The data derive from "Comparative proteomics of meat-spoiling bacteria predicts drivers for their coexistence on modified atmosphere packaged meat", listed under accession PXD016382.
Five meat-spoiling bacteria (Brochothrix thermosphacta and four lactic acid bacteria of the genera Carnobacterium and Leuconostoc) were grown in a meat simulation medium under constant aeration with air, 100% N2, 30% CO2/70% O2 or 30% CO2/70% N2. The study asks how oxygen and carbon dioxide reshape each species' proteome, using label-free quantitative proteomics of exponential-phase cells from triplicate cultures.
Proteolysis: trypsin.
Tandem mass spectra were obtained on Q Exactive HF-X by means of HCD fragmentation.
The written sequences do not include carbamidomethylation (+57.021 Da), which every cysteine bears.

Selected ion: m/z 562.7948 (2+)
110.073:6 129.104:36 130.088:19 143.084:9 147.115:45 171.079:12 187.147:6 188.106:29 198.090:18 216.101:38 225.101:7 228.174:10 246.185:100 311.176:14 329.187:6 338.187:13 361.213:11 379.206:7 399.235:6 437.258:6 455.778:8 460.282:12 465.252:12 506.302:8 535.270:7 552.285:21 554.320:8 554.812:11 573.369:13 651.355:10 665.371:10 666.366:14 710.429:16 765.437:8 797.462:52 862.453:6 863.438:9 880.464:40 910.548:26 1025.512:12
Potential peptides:
  VGDFDLVTMK	90%
Formula: C50H81N11O16S
Theoretical neutral mass: 1123.5583 Da
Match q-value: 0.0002
Stretches of unproven order: G2-V7, T8-M9
Peak identities:
129.10  a2
130.09  y1-NH3
147.12  y1
379.21  y3
1025.51  y9